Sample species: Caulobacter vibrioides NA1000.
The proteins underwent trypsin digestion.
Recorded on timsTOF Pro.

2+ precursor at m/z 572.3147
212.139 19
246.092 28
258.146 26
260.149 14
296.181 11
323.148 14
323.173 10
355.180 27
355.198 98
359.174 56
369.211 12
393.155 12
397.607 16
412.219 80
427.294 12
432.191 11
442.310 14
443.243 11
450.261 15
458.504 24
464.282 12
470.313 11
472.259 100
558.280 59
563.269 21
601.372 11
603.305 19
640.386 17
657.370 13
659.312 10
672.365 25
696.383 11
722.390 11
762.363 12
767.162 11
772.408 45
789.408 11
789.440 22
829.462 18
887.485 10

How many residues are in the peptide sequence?
11 residues in total.

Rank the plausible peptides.
- MNLILFGPPAA: 99%

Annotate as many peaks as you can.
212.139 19 none
246.092 28 b(2)
258.146 26 y(3)
260.149 14 none
296.181 11 none
323.148 14 none
323.173 10 int GPPA
355.180 27 none
355.198 98 y(4)
359.174 56 b(3)
369.211 12 none
393.155 12 none
397.607 16 none
412.219 80 y(5)
427.294 12 none
432.191 11 none
442.310 14 none
443.243 11 none
450.261 15 none
458.504 24 none
464.282 12 none
470.313 11 none
472.259 100 b(4)
558.280 59 none
563.269 21 none
601.372 11 none
603.305 19 none
640.386 17 none
657.370 13 none
659.312 10 none
672.365 25 y(7)
696.383 11 none
722.390 11 none
762.363 12 none
767.162 11 none
772.408 45 b(7)-NH3
789.408 11 none
789.440 22 b(7)
829.462 18 none
887.485 10 none

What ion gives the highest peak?
The ion observed at m/z 472.259 is b(4). It represents the first 4 residues (MNLI), charge 1+.

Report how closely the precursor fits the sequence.
The mass error is -0.8 ppm, as the calculated m/z is 572.3152.

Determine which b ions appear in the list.
b2, b3, b4 and b7.